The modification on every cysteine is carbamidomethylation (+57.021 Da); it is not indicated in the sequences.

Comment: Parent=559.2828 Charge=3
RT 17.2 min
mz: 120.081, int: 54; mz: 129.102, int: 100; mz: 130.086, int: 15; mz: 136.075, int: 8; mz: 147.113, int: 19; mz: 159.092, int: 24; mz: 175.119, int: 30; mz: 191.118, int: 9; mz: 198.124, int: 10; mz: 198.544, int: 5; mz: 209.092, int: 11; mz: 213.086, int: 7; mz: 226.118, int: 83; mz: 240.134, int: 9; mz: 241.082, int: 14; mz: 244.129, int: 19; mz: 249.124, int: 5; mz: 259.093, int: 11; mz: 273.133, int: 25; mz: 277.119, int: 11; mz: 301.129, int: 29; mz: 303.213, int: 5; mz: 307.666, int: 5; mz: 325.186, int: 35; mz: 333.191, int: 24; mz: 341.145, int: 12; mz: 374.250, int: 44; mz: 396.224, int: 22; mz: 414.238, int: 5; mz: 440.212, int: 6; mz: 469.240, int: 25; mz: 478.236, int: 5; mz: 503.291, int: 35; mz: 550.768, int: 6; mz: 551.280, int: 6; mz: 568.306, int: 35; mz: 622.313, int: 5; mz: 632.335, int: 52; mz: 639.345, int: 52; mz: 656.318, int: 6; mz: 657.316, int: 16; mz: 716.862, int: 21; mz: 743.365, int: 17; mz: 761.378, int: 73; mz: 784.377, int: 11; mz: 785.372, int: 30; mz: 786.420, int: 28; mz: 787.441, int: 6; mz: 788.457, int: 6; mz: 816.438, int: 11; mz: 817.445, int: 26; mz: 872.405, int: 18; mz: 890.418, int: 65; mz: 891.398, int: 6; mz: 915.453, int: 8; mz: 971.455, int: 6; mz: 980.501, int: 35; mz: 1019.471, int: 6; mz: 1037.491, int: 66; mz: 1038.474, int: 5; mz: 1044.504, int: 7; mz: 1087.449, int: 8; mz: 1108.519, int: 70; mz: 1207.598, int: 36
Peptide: KDPQVAFEEEEAKR (confidence 99%)
Chemical formula: C72H114N20O26; Calculated monoisotopic mass: 1674.8213 Da; Precursor error: +3.1 ppm; Share of listed intensity explained: 68%; Backbone bonds with an ion: 11 of 13; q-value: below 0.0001; Protein match: SPX domain-containing protein (SMACR_02432, A0A8S8ZTL0); Neutral mass: 1674.827 Da; Order not fixed by the main ion series: K1-D2, P3-Q4
Peak assignments:
120.081 imm. F
175.119 y(1)
213.086 DP internal
226.118 b(2)-H2O
241.082 EE-H2O internal
244.129 b(2)
249.124 FE-CO internal
259.093 EE internal
277.119 FE internal
303.213 y(2)
307.666 y(5)-H2O²⁺
325.186 PQV internal
341.145 DPQ internal
374.250 y(3)
396.224 PQVA internal
440.212 DPQV internal
469.240 b(4)
503.291 y(4)
551.280 b(5)-NH3
568.306 b(5)
622.313 b(6)-NH3
632.335 y(5)
639.345 b(6)
716.862 y(12)²⁺
743.365 y(6)-H2O
761.378 y(6)
786.420 b(7)
872.405 y(7)-H2O
890.418 y(7)
915.453 b(8)
1019.471 y(8)-H2O
1037.491 y(8)
1044.504 b(9)
1108.519 y(9)
1207.598 y(10)

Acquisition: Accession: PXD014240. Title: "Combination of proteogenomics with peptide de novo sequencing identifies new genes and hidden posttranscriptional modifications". The origin of the sample is Sordaria macrospora. Sample details: strain: R19027 (wild type); genotype: wild type; genome: PRJNA391581; material: mycelium; time: 7 days; medium: BMM liquid medium; method: trypsin digestion, pH 8. The peptides result from digestion with trypsin.